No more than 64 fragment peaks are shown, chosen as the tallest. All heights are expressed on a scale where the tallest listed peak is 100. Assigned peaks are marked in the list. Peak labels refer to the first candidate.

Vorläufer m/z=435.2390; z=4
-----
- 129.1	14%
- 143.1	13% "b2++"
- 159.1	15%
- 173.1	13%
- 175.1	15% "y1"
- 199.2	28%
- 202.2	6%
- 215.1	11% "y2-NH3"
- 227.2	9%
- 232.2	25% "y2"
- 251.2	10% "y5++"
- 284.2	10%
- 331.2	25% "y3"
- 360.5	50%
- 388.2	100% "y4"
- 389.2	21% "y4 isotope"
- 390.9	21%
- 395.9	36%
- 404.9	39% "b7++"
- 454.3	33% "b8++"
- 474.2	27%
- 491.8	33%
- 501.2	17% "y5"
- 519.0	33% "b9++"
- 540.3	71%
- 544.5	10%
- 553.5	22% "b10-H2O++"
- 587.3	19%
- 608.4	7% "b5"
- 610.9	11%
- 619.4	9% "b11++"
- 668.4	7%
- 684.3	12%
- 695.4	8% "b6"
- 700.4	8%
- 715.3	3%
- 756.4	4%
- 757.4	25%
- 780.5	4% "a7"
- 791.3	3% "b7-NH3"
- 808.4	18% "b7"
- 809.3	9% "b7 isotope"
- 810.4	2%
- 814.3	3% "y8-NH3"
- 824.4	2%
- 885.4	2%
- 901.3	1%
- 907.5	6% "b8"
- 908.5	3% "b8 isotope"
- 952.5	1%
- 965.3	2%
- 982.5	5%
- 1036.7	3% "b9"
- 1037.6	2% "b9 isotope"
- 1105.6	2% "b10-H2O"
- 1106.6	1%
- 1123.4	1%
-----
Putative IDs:
  QRHSVSIVESNLGVGR, probability 99%
Chemical formula: C72H124N26O24; Mass error: -0.7 ppm; Share of listed intensity explained: 49%; Protein: Rap guanine nucleotide exchange factor 2 (Rapgef2, Q8CHG7); Residues: 1172-1187; Taxon: Mus musculus; Order not fixed by the main ion series: Q1-R2, H3-V5, S10-N11

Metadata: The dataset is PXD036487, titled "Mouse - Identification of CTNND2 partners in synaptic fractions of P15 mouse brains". Sample origin: Mus musculus. Conditions of this sample: strain: Swiss; material: brain synaptic membrane fraction; time: postnatal day 15. The peptides come from proteins digested with trypsin. Instrument and fragmentation method: Orbitrap Fusion, HCD. The fragment scans are low resolution (about ±0.5 m/z).